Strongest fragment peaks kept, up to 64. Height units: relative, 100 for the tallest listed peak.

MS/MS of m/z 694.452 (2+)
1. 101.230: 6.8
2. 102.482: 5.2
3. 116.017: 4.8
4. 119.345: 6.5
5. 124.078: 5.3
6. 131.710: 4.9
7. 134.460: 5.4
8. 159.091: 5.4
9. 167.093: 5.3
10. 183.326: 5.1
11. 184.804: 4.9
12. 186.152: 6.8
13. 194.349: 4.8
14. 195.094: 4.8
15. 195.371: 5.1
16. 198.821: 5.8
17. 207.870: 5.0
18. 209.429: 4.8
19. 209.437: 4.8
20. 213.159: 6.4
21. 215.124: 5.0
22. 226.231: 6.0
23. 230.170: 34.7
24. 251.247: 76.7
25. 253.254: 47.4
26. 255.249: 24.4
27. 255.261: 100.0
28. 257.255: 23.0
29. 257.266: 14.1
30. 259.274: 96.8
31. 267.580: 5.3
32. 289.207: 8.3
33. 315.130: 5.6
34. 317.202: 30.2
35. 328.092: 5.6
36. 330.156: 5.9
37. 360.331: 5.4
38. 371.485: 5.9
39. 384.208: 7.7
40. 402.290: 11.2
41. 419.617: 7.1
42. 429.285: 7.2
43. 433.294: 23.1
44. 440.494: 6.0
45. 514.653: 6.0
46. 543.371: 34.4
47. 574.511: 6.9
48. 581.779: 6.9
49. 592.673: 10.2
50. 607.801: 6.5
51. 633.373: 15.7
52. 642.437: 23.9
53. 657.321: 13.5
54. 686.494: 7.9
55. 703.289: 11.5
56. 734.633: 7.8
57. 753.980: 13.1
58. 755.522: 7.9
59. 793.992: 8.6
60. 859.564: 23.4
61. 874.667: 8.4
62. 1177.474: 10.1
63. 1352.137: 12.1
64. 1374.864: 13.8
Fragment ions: cleaved tag = 230.170; a1+ = 289.207; b1+ = 317.202; a2+ = 402.290; y2+ = 433.294; b3+ = 543.371; y4+ = 633.373; b4+ = 642.437; b5+ = 755.522
Likeliest peptide: [+229.1629]-SLLVLAEGK[+229.1629]
Probability correct: 0.95
Chemical formula: C58[13C]8H116N12[15N]2O17 | Explained intensity: 21% | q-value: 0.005 | Measured neutral mass: 1386.889 Da | Residues whose order the peaks leave open: A6-E7, G8-K9

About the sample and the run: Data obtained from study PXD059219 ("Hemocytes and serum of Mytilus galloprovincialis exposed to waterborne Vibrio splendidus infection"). The specimen is from Mytilus galloprovincialis. Recorded for this sample: run type: fraction series; material: hemocytes; tmt mix: 5 control and 5 Vibrio splendidus infected pools; fraction: high pH fraction 7. Protease for the digest: trypsin. MS instrument: LTQ Orbitrap Elite.